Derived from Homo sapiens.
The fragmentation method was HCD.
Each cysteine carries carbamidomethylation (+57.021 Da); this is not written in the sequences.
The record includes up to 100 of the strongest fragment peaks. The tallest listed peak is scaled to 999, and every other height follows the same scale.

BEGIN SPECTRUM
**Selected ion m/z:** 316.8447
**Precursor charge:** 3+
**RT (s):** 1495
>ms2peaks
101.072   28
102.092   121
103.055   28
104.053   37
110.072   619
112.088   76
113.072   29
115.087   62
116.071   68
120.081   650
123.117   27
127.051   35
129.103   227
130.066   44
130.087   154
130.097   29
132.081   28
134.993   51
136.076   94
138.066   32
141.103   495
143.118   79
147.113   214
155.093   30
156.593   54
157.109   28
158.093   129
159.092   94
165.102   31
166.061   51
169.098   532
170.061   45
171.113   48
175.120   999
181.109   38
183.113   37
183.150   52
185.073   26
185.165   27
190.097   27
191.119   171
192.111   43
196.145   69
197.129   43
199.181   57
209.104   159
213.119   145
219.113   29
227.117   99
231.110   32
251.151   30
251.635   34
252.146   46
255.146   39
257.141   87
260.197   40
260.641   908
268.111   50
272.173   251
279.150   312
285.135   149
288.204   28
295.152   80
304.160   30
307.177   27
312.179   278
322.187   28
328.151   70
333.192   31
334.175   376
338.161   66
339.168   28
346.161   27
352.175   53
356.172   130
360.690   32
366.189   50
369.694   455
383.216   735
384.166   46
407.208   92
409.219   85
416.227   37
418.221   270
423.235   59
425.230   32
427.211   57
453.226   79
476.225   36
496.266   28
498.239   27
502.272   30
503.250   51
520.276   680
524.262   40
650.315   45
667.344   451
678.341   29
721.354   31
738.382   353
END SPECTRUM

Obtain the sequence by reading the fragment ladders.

Precursor: m/z 316.8447; charge: 3+; neutral mass: 947.512 Da.

Reading from the C-terminal end, the y series starts at water plus a proton (19.018):
y1 175.120: +156.102 = R
y2 312.179: +137.059 = H
y3 383.216: +71.037 = A
y4 520.276: +137.060 = H
y5 667.344: +147.068 = F
y6 738.382: +71.038 = A
MH+ exceeds the last y ion by 210.14, corresponding to a gap, perhaps L/I + P

These singly charged ions give only part of the sequence: (210.14 Da)AFHAHR.

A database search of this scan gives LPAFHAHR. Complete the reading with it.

210.14 = LP (calculated 210.137)
The peptide's calculated mass is 947.509 Da.

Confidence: near certain
What each peak is:
mz,ion
175.12,y1
312.18,y2
156.59,y2++
383.22,y3
192.11,y3++
520.28,y4
260.64,y4++
667.34,y5
334.18,y5++
738.38,y6
369.69,y6++
418.22,y7++
279.15,y7+++
157.11,y1-H2O
158.09,y1-NH3
295.15,y2-NH3
366.19,y3-NH3
503.25,y4-NH3
650.32,y5-NH3
721.35,y6-NH3
183.15,a2
141.10,internal PA-CO
169.10,internal PA
181.11,internal HA-CO
191.12,internal AF-CO
209.10,internal HA
219.11,internal AF
257.14,internal FH-CO
285.14,internal FH
346.16,internal HAH
356.17,internal AFH
427.21,internal AFHA
453.23,internal PAFH
524.26,internal PAFHA
110.07,immonium H
112.09,immonium R-NH3
120.08,immonium F